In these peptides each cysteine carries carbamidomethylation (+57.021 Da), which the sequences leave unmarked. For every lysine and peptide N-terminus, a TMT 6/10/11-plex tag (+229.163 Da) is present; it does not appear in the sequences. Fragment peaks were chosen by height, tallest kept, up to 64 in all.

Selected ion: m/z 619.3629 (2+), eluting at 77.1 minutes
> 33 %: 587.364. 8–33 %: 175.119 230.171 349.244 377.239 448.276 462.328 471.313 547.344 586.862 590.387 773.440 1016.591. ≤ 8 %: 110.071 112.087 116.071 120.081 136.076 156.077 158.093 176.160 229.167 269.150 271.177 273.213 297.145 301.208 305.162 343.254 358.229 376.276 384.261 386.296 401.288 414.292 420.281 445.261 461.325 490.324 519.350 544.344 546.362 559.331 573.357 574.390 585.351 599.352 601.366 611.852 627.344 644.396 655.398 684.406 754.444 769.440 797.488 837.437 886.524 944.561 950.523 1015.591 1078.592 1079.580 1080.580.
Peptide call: FIM(ox)AELIR
Estimated confidence: 0.99
Precursor error: +0.7 ppm
Cleavages seen: 6 of 7
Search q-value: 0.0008
Taxon: Synechococcus elongatus
Measured neutral mass: 1236.711 Da
Annotated peaks:
  112.087 imm R-NH3
  120.081 imm F
  158.093 y1-NH3
  175.119 y1
  230.171 intact tag
  271.177 y2-NH3
  349.244 a1
  377.239 b1
  384.261 y3-NH3
  401.288 y3
  462.328 a2
  490.324 b2
  573.357 b3-CH4SO
  587.364 prec-CH4SO++
  601.366 y5
  644.396 b4-CH4SO
  684.406 y6-CH4SO
  773.440 b5-CH4SO
  797.488 y7-CH4SO
  837.437 b5
  886.524 b6-CH4SO
  950.523 b6

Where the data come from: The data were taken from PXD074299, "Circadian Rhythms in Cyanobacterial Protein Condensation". Sample organism: Synechococcus elongatus PCC 7942 = FACHB-805. Sample details: strain: PCC 7942; time: dusk; extract: insoluble pellet fraction. The proteins were cleaved with trypsin. Spectra from Orbitrap Fusion Lumos, fragmentation method HCD.